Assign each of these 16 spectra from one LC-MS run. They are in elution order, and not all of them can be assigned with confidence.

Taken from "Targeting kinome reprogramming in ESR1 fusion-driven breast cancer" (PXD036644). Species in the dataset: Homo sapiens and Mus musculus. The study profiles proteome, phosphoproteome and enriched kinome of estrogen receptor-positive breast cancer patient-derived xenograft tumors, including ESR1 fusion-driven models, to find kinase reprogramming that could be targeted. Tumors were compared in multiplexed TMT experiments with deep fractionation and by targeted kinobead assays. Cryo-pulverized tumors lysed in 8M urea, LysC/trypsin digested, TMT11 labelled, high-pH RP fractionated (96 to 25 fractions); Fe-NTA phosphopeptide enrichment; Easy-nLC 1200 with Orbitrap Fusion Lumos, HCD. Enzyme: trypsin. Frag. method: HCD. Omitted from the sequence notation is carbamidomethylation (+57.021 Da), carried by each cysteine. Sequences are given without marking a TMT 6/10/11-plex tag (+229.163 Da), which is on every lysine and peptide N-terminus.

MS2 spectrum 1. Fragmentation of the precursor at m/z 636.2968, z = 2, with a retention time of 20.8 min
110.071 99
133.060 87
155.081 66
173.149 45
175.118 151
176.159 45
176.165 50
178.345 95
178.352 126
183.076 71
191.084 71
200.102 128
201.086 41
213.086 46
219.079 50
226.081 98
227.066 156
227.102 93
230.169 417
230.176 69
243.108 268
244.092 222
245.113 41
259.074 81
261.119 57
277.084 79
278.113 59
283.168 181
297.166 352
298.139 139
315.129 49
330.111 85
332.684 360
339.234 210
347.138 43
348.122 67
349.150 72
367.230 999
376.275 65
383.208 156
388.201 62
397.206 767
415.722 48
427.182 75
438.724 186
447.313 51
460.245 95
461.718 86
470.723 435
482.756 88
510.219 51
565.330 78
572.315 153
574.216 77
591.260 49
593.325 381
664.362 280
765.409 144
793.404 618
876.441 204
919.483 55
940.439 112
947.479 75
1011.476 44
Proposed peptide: HPEAEM[Oxidation]AQN
Chance of being right: 0.99
Modified residues: oxidation on M6; Neutral mass: 1270.579 Da; Specificity: one end was not made by the enzyme
Peaks accounted for: 110.07 = immonium H, 133.06 = y1, 183.08 = internal EA-H2O, 191.08 = internal M[Oxidation]A-CO, 200.10 = internal AQ, 201.09 = internal EA, 219.08 = internal M[Oxidation]A, 227.10 = internal PE, 230.17 = intact tag, 243.11 = y2-H2O, 244.09 = y2-NH3, 259.07 = internal EM[Oxidation]-H2O, 261.12 = y2, 277.08 = internal EM[Oxidation], 298.14 = internal PEA, 315.13 = y3-NH3, 330.11 = internal AEM[Oxidation]-H2O, 332.68 = b4++, 339.23 = a1, 347.14 = internal M[Oxidation]AQ, 348.12 = internal AEM[Oxidation], 367.23 = b1, 388.20 = b5-H2O++, 397.21 = b5++, 427.18 = internal PEAE, 461.72 = b6-H2O++, 470.72 = b6++, 565.33 = a3, 574.22 = internal PEAEM[Oxidation], 593.33 = b3, 664.36 = b4, 765.41 = a5, 793.40 = b5, 876.44 = b6-CH4SO, 940.44 = b6, 947.48 = b7-CH4SO, 1011.48 = b7

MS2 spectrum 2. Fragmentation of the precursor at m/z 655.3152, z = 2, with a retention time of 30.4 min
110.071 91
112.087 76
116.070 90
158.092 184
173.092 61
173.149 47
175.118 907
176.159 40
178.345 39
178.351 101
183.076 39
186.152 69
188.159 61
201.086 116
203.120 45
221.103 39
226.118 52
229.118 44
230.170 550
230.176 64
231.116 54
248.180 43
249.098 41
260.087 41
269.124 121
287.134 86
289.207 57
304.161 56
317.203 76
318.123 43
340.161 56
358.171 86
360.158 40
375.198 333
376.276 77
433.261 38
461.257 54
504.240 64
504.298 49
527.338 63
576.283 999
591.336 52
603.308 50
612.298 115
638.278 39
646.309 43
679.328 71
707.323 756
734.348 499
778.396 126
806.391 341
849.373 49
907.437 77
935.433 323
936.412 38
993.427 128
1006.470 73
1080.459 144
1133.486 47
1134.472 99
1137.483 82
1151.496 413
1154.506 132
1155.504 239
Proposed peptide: SGSDMVEAER
Chance of being right: 0.99
Modified residues: only the fixed ones; Neutral mass: 1308.616 Da; Specificity: one end was not made by the enzyme
Peaks accounted for: 112.09 = immonium R-NH3, 158.09 = y1-NH3, 173.09 = internal EA-CO, 175.12 = y1, 183.08 = internal EA-H2O, 201.09 = internal EA, 203.12 = internal MV-CO, 229.12 = internal VE, 230.17 = intact tag, 231.12 = internal MV, 260.09 = internal GSD, 287.13 = y2-NH3, 289.21 = a1, 304.16 = y2, 317.20 = b1, 358.17 = y3-NH3, 360.16 = internal MVE, 375.20 = y3, 433.26 = a3, 461.26 = b3, 504.24 = y4, 576.28 = b4, 603.31 = y5, 646.31 = parent-H2O++, 679.33 = a5, 707.32 = b5, 734.35 = y6, 778.40 = a6, 806.39 = b6, 849.37 = y7, 907.44 = a7, 935.43 = b7, 936.41 = y8, 993.43 = y9, 1006.47 = b8

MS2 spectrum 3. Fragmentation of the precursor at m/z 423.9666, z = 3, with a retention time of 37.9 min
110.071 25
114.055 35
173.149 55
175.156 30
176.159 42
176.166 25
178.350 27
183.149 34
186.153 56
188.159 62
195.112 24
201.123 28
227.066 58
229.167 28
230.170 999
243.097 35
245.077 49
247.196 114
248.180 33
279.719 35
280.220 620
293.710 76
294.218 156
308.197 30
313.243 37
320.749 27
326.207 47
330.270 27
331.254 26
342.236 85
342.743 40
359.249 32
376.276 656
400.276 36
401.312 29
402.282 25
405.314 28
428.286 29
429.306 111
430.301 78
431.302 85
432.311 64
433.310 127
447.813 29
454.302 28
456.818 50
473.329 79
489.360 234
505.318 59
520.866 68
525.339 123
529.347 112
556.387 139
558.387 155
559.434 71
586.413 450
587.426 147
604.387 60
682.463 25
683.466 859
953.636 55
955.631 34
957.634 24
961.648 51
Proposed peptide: LRAILPK isolated at M+1
Chance of being right: 0.75
Neutral mass: 1268.878 Da (M+1 peak)
Peaks accounted for: 230.17 = intact tag, 293.71 = y3++, 359.25 = y1-NH3, 376.28 = y1, 473.33 = y2, 586.41 = y3

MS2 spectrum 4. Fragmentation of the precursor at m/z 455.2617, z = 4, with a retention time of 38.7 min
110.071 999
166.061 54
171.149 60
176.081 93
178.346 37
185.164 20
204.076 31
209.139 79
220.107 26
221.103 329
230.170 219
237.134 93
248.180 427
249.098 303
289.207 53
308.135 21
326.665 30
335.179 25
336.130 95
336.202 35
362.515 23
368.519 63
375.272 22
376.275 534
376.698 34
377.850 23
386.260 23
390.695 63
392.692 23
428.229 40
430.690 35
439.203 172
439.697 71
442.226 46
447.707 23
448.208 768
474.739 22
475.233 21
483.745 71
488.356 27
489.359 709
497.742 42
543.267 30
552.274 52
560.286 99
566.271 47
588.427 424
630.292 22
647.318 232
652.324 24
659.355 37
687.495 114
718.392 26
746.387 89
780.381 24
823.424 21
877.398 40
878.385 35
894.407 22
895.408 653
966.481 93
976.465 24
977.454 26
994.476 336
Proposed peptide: Q[Ammonia-loss]HSSQDVHVVLK
Chance of being right: 0.45
Other possibilities: QHSSQ[Ammonia-loss]DVHVVLK, probability 0.25
Neutral mass: 1817.018 Da
Peaks accounted for, taking the likeliest candidate: 110.07 = immonium H, 209.14 = internal VH-CO, 230.17 = intact tag, 237.13 = internal VH, 326.67 = b4++, 336.20 = internal VHV, 376.28 = y1, 377.85 = b8+++, 390.70 = b5++, 439.20 = b6-H2O++, 439.70 = b6-NH3++, 448.21 = b6++, 489.36 = y2, 497.74 = b7++, 566.27 = b8++, 588.43 = y3, 652.32 = b4, 687.50 = y4, 780.38 = b5, 877.40 = b6-H2O, 878.39 = b6-NH3, 895.41 = b6, 966.48 = a7, 976.47 = b7-H2O, 977.45 = b7-NH3, 994.48 = b7

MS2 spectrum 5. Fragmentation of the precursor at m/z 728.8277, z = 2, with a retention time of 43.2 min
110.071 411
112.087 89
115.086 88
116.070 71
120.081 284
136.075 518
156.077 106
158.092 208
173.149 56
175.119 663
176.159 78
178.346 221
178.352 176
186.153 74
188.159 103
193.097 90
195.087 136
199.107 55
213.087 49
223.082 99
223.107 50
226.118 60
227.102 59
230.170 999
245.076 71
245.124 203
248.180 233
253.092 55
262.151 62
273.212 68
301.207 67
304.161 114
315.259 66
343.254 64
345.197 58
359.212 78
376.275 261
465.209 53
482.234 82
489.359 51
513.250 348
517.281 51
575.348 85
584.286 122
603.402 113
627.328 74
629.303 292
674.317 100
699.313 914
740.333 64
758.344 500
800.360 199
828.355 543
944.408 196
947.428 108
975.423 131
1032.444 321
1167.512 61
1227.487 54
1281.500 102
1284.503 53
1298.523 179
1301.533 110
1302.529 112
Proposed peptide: AD[Dehydrated]DADEFGYSR
Chance of being right: 0.45
Other possibilities: ADD[Dehydrated]ADEFGYSR, probability 0.45
Neutral mass: 1455.641 Da
Peaks accounted for, taking the likeliest candidate: 112.09 = immonium R-NH3, 120.08 = immonium F, 136.08 = immonium Y, 158.09 = y1-NH3, 175.12 = y1, 230.17 = intact tag, 245.08 = internal DE, 245.12 = y2-NH3, 262.15 = y2, 273.21 = a1, 301.21 = b1, 465.21 = y4-NH3, 482.23 = y4, 513.25 = b3, 584.29 = b4, 629.30 = y5, 699.31 = b5, 740.33 = y6-H2O, 758.34 = y6, 800.36 = a6, 828.36 = b6, 944.41 = y8, 947.43 = a7, 975.42 = b7, 1032.44 = b8

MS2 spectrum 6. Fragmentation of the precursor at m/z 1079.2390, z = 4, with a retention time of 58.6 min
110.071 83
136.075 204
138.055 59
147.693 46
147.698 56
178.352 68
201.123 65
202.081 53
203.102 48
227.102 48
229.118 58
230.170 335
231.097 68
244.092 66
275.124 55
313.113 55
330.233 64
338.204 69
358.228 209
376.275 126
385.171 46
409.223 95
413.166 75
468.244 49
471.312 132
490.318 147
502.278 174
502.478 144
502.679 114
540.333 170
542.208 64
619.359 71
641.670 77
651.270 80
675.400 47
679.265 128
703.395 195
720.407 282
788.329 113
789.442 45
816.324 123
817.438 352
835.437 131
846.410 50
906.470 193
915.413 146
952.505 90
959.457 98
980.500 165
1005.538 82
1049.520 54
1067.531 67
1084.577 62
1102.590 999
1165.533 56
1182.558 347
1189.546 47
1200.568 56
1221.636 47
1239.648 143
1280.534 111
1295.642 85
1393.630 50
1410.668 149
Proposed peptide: QIS[Phospho]YNYSDLDQSNVTEETPEGEEHHPVADTENK
Chance of being right: 0.99
Modified residues: phosphorylation on S3; Neutral mass: 4312.927 Da
Peaks accounted for: 110.07 = immonium H, 136.08 = immonium Y, 201.12 = internal VT, 202.08 = internal SN, 203.10 = internal TE-CO, 227.10 = internal PE, 229.12 = internal DL, 230.17 = intact tag, 231.10 = internal TE, 244.09 = internal DQ, 275.12 = internal HH, 330.23 = a1, 358.23 = b1, 376.28 = y1, 385.17 = internal TPEG, 413.17 = internal PEGE, 471.31 = b2, 490.32 = y2, 540.33 = b3-H3PO4, 542.21 = internal PEGEE, 619.36 = y3, 679.27 = internal PEGEEH, 703.40 = b4-H3PO4, 720.41 = y4, 817.44 = b5-H3PO4, 835.44 = y5, 846.41 = y13++, 906.47 = y6, 915.41 = b5, 959.46 = y15++, 980.50 = b6-H3PO4, 1005.54 = y7, 1067.53 = b7-H3PO4, 1084.58 = y8-H2O, 1102.59 = y8, 1182.56 = b8-H3PO4, 1189.55 = y19++, 1221.64 = y9-H2O, 1239.65 = y9, 1280.53 = b8, 1295.64 = b9-H3PO4, 1393.63 = b9, 1410.67 = b10-H3PO4

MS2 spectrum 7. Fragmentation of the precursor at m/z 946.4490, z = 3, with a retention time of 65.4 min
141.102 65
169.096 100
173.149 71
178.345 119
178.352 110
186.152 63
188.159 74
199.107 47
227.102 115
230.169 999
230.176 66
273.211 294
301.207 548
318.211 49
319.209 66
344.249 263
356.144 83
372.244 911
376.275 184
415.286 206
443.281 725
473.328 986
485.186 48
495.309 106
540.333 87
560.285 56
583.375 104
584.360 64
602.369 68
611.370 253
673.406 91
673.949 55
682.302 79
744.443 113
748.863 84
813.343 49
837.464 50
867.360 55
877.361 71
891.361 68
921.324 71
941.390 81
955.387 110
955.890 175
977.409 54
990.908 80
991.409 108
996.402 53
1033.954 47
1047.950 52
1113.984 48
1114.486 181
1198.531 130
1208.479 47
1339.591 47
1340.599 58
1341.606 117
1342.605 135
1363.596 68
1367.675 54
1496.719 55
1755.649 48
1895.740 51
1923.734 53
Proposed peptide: AAAPAPEEEMDECEQALAAEPK + a sodium ion in place of a proton (+21.982 Da) (site open)
Chance of being right: 0.90
Neutral mass: 2836.325 Da
Peaks accounted for: 141.10 = internal AP-CO, 169.10 = internal AP, 199.11 = internal PE-CO, 227.10 = internal PE, 230.17 = intact tag, 273.21 = a1, 301.21 = b1, 344.25 = a2, 356.14 = internal PEE, 372.24 = b2, 376.28 = y1, 415.29 = a3, 443.28 = b3, 473.33 = y2, 485.19 = internal PEEE, 540.33 = b4, 583.38 = a5, 584.36 = y3-H2O, 602.37 = y3, 611.37 = b5, 673.41 = y4, 744.44 = y5, 748.86 = y11++, 837.46 = b7, 1113.98 = y17++, 1341.61 = b11, 1342.61 = b11 iso1, 1367.68 = y10, 1496.72 = y11

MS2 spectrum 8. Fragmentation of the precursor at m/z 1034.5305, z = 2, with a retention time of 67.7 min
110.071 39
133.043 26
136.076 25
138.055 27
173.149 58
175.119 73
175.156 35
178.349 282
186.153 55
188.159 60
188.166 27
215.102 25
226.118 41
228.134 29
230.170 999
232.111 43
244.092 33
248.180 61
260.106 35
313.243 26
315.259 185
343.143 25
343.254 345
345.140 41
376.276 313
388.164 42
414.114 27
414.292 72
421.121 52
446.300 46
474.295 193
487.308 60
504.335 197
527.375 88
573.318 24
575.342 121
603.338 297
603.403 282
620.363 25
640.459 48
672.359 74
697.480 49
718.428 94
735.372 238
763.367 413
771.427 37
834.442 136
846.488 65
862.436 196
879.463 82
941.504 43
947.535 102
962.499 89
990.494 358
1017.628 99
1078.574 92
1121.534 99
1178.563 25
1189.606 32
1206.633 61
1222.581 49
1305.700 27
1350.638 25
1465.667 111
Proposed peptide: LMECVQMTQDVQK
Chance of being right: 0.99
Modified residues: only the fixed ones; Neutral mass: 2067.046 Da; Specificity: one end was not made by the enzyme
Peaks accounted for: 133.04 = immonium C(cam), 215.10 = internal DV, 228.13 = internal VQ, 230.17 = intact tag, 232.11 = internal CV-CO, 244.09 = internal QD, 260.11 = internal CV, 315.26 = a1, 343.25 = b1, 345.14 = internal TQD, 376.28 = y1, 388.16 = internal CVQ, 421.12 = internal MEC, 446.30 = a2, 474.30 = b2, 487.31 = y2-NH3, 504.34 = y2, 575.34 = a3, 603.34 = b3, 603.40 = y3, 718.43 = y4, 735.37 = a4, 763.37 = b4, 834.44 = a5, 846.49 = y5, 862.44 = b5, 947.54 = y6, 962.50 = a6, 990.49 = b6, 1078.57 = y7, 1121.53 = b7, 1189.61 = y8-NH3, 1206.63 = y8, 1222.58 = b8, 1305.70 = y9, 1350.64 = b9, 1465.67 = b10

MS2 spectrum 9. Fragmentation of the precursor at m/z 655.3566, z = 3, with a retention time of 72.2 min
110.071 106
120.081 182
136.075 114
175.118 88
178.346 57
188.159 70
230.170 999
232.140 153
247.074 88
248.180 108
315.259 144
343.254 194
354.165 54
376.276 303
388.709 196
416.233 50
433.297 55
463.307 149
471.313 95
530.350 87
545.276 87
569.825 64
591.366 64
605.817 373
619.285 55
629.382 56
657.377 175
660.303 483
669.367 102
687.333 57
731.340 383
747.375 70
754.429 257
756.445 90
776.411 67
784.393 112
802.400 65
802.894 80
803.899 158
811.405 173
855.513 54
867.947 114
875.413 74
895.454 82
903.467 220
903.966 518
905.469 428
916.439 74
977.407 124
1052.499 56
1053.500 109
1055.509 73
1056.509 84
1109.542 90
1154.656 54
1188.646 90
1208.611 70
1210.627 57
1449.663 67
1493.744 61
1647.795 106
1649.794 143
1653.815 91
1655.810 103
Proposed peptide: LQGEVVAFDYQSK, carrying a sodium ion in place of a proton (+21.982 Da) at an undetermined site
Chance of being right: 0.90
Neutral mass: 1963.048 Da
Peaks accounted for: 120.08 = immonium F, 136.08 = immonium Y, 230.17 = intact tag, 315.26 = a1, 343.25 = b1, 376.28 = y1, 463.31 = y2, 471.31 = b2, 591.37 = y3, 629.38 = a4, 657.38 = b4, 747.38 = y11++, 754.43 = y4, 756.45 = b5, 802.40 = y12-H2O++, 802.89 = y12-NH3++, 811.41 = y12++, 855.51 = b6, 1109.54 = y7, 1208.61 = y8, 1210.63 = b9, 1493.74 = y11

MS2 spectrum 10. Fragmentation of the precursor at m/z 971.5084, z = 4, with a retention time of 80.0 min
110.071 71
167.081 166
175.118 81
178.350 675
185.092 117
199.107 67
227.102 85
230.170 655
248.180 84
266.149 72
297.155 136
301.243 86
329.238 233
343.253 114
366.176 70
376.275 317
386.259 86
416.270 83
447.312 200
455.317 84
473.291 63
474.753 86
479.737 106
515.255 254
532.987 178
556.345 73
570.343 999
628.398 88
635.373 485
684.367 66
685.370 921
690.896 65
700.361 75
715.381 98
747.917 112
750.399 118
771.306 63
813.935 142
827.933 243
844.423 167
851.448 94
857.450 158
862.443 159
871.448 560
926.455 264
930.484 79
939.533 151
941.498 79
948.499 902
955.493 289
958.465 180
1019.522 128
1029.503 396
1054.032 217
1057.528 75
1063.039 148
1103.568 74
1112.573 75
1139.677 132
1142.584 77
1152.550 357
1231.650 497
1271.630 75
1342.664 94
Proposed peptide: VSGPDPKPGSNCSPAQSVLSEVPSVPTN[Deamidated]GMAK
Chance of being right: 0.99
Modified residues: deamidation on N28; Neutral mass: 3882.004 Da
Peaks accounted for: 167.08 = internal SP-H2O, 185.09 = internal SP, 199.11 = internal PT, 230.17 = intact tag, 297.16 = internal PAQ, 301.24 = a1, 329.24 = b1, 376.28 = y1, 416.27 = b2, 447.31 = y2, 455.32 = internal PK, 473.29 = b3, 474.75 = y7++, 570.34 = b4, 635.37 = y4, 685.37 = b5, 690.90 = b10++, 747.92 = b11++, 750.40 = y5, 827.93 = b12++, 851.45 = y6, 862.44 = b13-H2O++, 871.45 = b13++, 930.48 = y7-H2O, 948.50 = y7, 955.49 = b15++, 1019.52 = b16++, 1054.03 = b17-H2O++, 1063.04 = b17++, 1103.57 = b18-H2O++, 1112.57 = b18++, 1139.68 = b7, 1231.65 = y10

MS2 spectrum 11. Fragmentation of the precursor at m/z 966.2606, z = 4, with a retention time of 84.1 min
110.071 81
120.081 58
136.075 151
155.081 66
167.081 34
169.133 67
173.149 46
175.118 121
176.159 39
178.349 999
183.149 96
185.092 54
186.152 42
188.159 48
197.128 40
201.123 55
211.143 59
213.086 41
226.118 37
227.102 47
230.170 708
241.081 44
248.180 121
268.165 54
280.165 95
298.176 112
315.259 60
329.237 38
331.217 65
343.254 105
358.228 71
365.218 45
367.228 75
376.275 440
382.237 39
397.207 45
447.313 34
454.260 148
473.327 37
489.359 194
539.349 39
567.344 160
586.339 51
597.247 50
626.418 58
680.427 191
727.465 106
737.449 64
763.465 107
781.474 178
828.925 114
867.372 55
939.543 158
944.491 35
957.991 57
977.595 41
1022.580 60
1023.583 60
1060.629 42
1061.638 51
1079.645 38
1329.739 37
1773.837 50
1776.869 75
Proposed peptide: HSLLTPVTPLSPP[Oxidation]GLEEEDVNGYVMPDTHLK isolated at M+2
Chance of being right: 0.55
Other possibilities: HSLLTPVTPLSPPGLEEEDVNGYVM[Oxidation]PDTHLK isolated at M+2, probability 0.25
Neutral mass: 3861.013 Da (M+2 peak)
Peaks accounted for, taking the likeliest candidate: 110.07 = immonium H, 136.08 = immonium Y, 230.17 = intact tag, 280.17 = internal TPV-H2O, 298.18 = internal TPV, 367.23 = b1, 376.28 = y1, 382.24 = b5-H2O++, 454.26 = b2, 489.36 = y2, 539.35 = a3, 567.34 = b3, 626.42 = y3, 680.43 = b4, 727.47 = y4, 763.47 = b5-H2O, 781.47 = b5, 939.54 = y6, 977.60 = b7, 1060.63 = b8-H2O, 1061.64 = b8-H2O iso1

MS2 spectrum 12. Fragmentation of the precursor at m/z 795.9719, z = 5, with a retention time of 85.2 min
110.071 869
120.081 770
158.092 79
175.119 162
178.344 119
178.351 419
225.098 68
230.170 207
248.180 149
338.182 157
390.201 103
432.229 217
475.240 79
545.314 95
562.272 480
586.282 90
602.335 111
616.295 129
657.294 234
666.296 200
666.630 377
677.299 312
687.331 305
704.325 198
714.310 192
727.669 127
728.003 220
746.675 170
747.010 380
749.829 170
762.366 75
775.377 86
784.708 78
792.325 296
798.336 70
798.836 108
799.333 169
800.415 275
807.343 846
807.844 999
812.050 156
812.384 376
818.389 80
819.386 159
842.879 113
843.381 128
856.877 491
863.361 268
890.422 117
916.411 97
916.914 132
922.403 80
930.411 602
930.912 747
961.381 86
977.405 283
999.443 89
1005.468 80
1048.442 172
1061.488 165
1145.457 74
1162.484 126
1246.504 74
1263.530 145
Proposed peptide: SDLGCGAGGGHDNADVFHLAGLTFLTNANADDSHYR isolated at M+1
Chance of being right: 0.99
Modified residues: only the fixed ones; Neutral mass: 3974.823 Da (M+1 peak)
Peaks accounted for: 110.07 = immonium H, 120.08 = immonium F, 158.09 = y1-NH3, 175.12 = y1, 225.10 = internal SH, 230.17 = intact tag, 338.18 = y2, 432.23 = b2, 475.24 = y3, 545.31 = b3, 562.27 = y4, 602.34 = b4, 657.29 = b12++, 666.30 = b18+++, 666.63 = b18+++ iso1, 677.30 = y5, 714.31 = b13++, 727.67 = b20+++, 728.00 = b20+++ iso1, 746.68 = b21+++, 747.01 = b21+++ iso1, 749.83 = b14++, 762.37 = b5, 792.33 = y6, 798.34 = b15-H2O++, 798.84 = b15-NH3++, 799.33 = b15-NH3++ iso1, 807.34 = b15++, 807.84 = b15++ iso1, 819.39 = b6, 856.88 = b16++, 863.36 = y7, 890.42 = b7, 930.41 = b17++, 930.91 = b17++ iso1, 977.41 = y8, 1048.44 = y9, 1061.49 = b10, 1145.46 = y10-NH3, 1162.48 = y10, 1246.50 = y11-NH3, 1263.53 = y11

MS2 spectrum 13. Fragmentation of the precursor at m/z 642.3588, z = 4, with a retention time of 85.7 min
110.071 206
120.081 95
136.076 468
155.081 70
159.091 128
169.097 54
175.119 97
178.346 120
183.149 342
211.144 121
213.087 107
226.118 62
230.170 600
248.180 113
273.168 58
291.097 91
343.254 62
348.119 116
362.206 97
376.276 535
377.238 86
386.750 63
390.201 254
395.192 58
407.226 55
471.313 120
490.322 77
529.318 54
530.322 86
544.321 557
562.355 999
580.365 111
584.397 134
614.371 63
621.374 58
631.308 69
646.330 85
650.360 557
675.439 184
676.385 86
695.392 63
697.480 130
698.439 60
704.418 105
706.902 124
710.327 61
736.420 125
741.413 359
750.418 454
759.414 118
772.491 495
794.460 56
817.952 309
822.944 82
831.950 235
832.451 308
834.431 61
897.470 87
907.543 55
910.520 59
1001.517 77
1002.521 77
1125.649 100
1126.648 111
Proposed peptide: CPSGVKPDLSYMPIWK isolated at M+1
Chance of being right: 0.99
Modified residues: only the fixed ones; Neutral mass: 2565.406 Da (M+1 peak)
Peaks accounted for: 136.08 = immonium Y, 159.09 = immonium W, 183.15 = internal PI-CO, 211.14 = internal PI, 213.09 = internal PD, 230.17 = intact tag, 273.17 = y2-NH3++, 362.21 = a1, 376.28 = y1, 386.75 = y4++, 390.20 = b1, 544.32 = b6++, 562.36 = y2, 631.31 = b4, 650.36 = b8++, 675.44 = y3, 698.44 = internal PSGVK, 706.90 = b9++, 741.41 = b10-H2O++, 750.42 = b10++, 772.49 = y4, 822.94 = b11-H2O++, 831.95 = b11++, 832.45 = b11++ iso1, 897.47 = b12++

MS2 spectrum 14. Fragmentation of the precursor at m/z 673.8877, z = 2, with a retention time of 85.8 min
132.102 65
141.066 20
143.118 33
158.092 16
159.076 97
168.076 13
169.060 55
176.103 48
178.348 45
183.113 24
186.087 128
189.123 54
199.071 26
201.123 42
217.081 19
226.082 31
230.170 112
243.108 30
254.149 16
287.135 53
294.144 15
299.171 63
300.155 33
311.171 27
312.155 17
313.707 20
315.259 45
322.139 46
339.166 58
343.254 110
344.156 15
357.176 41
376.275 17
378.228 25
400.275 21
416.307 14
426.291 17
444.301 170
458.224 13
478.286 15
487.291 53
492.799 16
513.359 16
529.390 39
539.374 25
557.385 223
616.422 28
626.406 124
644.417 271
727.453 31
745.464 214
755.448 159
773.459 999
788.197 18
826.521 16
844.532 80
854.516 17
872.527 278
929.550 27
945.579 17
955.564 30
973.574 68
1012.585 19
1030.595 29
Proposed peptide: LTLSEVTGQGL
Chance of being right: 0.99
Modified residues: only the fixed ones; Neutral mass: 1345.761 Da; Specificity: one end was not made by the enzyme
Peaks accounted for: 132.10 = y1, 141.07 = internal TG-H2O, 158.09 = internal GQ-CO, 159.08 = internal TG, 183.11 = internal LS-H2O, 186.09 = internal GQ, 189.12 = y2, 199.07 = internal SE-H2O, 201.12 = internal LS, 217.08 = internal SE, 230.17 = intact tag, 243.11 = internal GQG, 287.14 = internal TGQ, 299.17 = y3-H2O, 300.16 = y3-NH3, 315.26 = a1, 343.25 = b1, 344.16 = internal TGQG, 357.18 = y4-NH3, 416.31 = a2, 426.29 = b2-H2O, 444.30 = b2, 458.22 = y5-NH3, 529.39 = a3, 539.37 = b3-H2O, 557.39 = b3, 616.42 = a4, 626.41 = b4-H2O, 644.42 = b4, 745.46 = a5, 755.45 = b5-H2O, 773.46 = b5, 844.53 = a6, 854.52 = b6-H2O, 872.53 = b6, 945.58 = a7, 955.56 = b7-H2O, 973.57 = b7, 1012.59 = b8-H2O, 1030.60 = b8

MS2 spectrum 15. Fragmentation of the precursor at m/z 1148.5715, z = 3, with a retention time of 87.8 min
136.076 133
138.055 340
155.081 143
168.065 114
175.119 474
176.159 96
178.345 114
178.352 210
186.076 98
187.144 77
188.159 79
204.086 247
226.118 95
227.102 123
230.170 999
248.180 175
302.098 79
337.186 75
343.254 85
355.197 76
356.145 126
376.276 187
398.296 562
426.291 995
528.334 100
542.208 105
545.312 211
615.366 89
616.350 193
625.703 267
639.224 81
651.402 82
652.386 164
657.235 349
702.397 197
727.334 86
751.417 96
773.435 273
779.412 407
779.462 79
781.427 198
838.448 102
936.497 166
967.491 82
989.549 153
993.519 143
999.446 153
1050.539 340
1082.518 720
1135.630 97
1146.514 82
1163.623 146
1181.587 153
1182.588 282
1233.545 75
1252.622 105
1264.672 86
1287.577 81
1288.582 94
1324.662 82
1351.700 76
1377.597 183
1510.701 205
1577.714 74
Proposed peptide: PVPEEGEDVAATISATETLSEEEQEELRR
Chance of being right: 0.90
Modified residues: only the fixed ones; Neutral mass: 3442.693 Da; Specificity: one end was not made by the enzyme
Peaks accounted for: 175.12 = y1, 230.17 = intact tag, 302.10 = internal GED, 356.15 = internal PEE, 398.30 = a2, 426.29 = b2, 542.21 = internal PEEGE, 652.39 = b4, 657.24 = internal PEEGED, 781.43 = b5, 838.45 = b6, 967.49 = b7, 1082.52 = b8, 1181.59 = b9, 1252.62 = b10, 1287.58 = y10-NH3, 1288.58 = y10-NH3 iso1

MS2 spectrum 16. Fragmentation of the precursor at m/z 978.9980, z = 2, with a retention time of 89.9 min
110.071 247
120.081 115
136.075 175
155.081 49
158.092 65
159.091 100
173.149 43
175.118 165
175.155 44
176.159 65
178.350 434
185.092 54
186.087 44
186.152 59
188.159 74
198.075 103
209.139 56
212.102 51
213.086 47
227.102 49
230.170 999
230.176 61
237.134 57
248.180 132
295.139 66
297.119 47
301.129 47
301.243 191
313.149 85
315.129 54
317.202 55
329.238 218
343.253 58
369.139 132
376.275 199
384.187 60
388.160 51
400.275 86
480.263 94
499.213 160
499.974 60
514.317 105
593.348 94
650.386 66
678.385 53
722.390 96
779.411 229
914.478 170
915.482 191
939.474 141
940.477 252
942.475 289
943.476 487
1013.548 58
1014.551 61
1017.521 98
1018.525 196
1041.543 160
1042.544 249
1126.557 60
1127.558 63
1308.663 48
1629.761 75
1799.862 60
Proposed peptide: VANYFDWISYHVGR isolated at M+1
Chance of being right: 0.60
Neutral mass: 1955.981 Da (M+1 peak)
Peaks accounted for: 110.07 = immonium H, 120.08 = immonium F, 136.08 = immonium Y, 158.09 = y1-NH3, 159.09 = immonium W, 175.12 = y1, 230.17 = intact tag, 301.24 = a1, 329.24 = b1, 388.16 = internal SYH, 400.28 = b2, 514.32 = b3, 939.47 = b6, 940.48 = b6 iso1, 1017.52 = y8, 1018.53 = y8 iso1